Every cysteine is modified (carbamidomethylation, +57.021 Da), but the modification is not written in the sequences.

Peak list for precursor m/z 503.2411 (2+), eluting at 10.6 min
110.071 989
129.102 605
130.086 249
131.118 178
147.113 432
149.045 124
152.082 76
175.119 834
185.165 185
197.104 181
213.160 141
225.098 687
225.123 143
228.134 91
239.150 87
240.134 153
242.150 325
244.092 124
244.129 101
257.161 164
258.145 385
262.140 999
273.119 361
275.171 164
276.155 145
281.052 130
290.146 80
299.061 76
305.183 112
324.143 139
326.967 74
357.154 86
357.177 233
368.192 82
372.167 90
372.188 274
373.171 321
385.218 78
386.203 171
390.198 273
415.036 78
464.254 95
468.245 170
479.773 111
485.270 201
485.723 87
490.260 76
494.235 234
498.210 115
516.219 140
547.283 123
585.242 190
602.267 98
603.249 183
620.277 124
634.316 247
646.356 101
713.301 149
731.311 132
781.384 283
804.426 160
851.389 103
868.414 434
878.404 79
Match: HSFSGSQQK (confidence 99%)
Molecular formula: C42H64N14O15
Theoretical neutral mass: 1004.4676 Da
Matched intensity: 51%
Cleavages seen: 8 of 8
Taxon: Homo sapiens
Precursor neutral mass: 1004.468 Da
Stretches of unproven order: none
Marked peaks:
110.071 989 Imm-H
129.102 605 y1-H2O
130.086 249 y1-NH3
131.118 178 ?
147.113 432 y1
149.045 124 ?
152.082 76 ?
175.119 834 ?
185.165 185 ?
197.104 181 a2
213.160 141 ?
225.098 687 b2
225.123 143 ?
228.134 91 ?
239.150 87 ?
240.134 153 ?
242.150 325 ?
244.092 124 ?
244.129 101 ?
257.161 164 y2-H2O
258.145 385 y2-NH3
262.140 999 ?
273.119 361 internal GSQ
275.171 164 y2
276.155 145 ?
281.052 130 ?
290.146 80 ?
299.061 76 ?
305.183 112 ?
324.143 139 ?
326.967 74 ?
357.154 86 b7-H2O 2+
357.177 233 ?
368.192 82 ?
372.167 90 b3
372.188 274 ?
373.171 321 ?
385.218 78 y3-H2O
386.203 171 y3-NH3
390.198 273 ?
415.036 78 ?
464.254 95 ?
468.245 170 ?
479.773 111 ?
485.270 201 ?
485.723 87 ?
490.260 76 y4
494.235 234 precursor-H2O 2+
498.210 115 b5-H2O
516.219 140 b5
547.283 123 y5
585.242 190 b6-H2O
602.267 98 ?
603.249 183 b6
620.277 124 ?
634.316 247 y6
646.356 101 ?
713.301 149 b7-H2O
731.311 132 b7
781.384 283 y7
804.426 160 ?
851.389 103 y8-NH3
868.414 434 y8
878.404 79 ?

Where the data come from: Origin (species): Homo sapiens. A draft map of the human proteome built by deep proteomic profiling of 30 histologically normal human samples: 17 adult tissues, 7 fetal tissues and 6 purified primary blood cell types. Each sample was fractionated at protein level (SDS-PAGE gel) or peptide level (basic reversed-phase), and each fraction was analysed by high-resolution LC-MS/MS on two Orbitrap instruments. Digested with trypsin. Fragmentation type: HCD.